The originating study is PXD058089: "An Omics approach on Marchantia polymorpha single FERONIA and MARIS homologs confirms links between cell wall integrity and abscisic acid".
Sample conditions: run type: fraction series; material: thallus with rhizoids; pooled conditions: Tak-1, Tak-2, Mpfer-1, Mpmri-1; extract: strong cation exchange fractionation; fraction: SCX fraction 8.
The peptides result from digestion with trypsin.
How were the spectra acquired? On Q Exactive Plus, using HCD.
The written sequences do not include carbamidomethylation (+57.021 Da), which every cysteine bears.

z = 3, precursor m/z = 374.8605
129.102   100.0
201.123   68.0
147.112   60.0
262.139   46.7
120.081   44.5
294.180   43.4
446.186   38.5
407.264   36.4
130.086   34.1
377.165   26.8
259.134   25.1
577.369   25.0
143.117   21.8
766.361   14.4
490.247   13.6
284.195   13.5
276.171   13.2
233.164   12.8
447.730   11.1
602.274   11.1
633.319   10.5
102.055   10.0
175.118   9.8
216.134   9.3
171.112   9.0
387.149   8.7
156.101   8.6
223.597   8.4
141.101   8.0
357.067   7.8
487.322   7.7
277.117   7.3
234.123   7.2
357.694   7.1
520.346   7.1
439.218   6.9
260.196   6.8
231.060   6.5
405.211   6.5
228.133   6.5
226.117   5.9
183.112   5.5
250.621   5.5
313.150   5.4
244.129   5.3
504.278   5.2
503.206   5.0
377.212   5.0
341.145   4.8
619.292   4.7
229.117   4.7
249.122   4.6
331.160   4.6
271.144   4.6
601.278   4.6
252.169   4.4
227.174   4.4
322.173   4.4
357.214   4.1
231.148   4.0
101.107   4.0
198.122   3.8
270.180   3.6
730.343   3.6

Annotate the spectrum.
y1 147.112, y2 262.139, y3 377.165, y4 490.247, y5 619.292, y6 766.361, y7(2+) 447.730, b2 229.117, b3 357.214, b4 504.278, b5 633.319, y1-H2O 129.102, y1-NH3 130.086, y2-H2O 244.129, y5-H2O 601.278, y5-NH3 602.274, y7-NH3(2+) 439.218, a2 201.123, internal DD 231.060, internal FE-CO 249.122, internal KF 276.171, internal FE 277.117, internal KFE 405.211, imm K 101.107, imm E 102.055, imm F 120.081

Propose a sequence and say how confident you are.
DIKFELDDK (confident, 99%)
Likely co-fragmented peptide: SKDDVGLLFK (3+, m/z 374.54): b2 216.134, y2 294.180, b3 331.160, y3 407.264, b4 446.186, y4 520.346, y5 577.369